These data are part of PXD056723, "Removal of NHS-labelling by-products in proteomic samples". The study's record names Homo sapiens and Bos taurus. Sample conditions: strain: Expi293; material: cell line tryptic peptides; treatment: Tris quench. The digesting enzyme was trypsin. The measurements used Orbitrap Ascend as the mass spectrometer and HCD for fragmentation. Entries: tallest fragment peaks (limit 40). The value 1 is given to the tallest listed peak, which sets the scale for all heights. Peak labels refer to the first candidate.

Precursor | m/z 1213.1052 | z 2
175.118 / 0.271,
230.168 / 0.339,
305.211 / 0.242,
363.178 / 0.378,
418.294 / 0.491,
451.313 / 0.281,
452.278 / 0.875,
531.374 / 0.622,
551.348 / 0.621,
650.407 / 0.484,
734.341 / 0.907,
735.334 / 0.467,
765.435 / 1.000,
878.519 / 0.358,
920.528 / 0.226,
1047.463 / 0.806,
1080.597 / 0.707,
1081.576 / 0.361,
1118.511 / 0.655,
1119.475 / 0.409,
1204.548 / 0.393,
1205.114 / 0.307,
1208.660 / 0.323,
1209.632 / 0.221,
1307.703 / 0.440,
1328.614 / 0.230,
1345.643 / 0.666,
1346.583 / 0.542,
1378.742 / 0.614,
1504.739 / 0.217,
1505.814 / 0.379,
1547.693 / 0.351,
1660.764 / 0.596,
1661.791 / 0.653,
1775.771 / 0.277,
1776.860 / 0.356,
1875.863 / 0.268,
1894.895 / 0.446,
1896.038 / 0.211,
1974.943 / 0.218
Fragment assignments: 175.118: y1 | 305.211: cleaved tag | 363.178: y3 | 452.278: b1 | 551.348: b2 | 650.407: b3 | 734.341: y6 | 765.435: b4 | 878.519: b5 | 1047.463: y9 | 1080.597: b7 | 1118.511: y10 | 1208.660: b8 | 1307.703: b9 | 1328.614: y12-NH3 | 1345.643: y12 | 1378.742: b10 | 1547.693: y14 | 1660.764: y15 | 1775.771: y16
Proposed peptide: (+304.21)-FVVDLSDQVAPTDIEEGMR (confident)
Calculated monoisotopic mass: 2424.2167 Da
Backbone bonds with an ion: 12 of 18
Protein match: 26S proteasome regulatory subunit 7 (PSMC2, P35998)
Residues: 121-139
Species: Homo sapiens
Measured neutral mass: 2424.196 Da
Order not fixed by the main ion series: S6-D7, P11-D13, I14-E16, G17-M18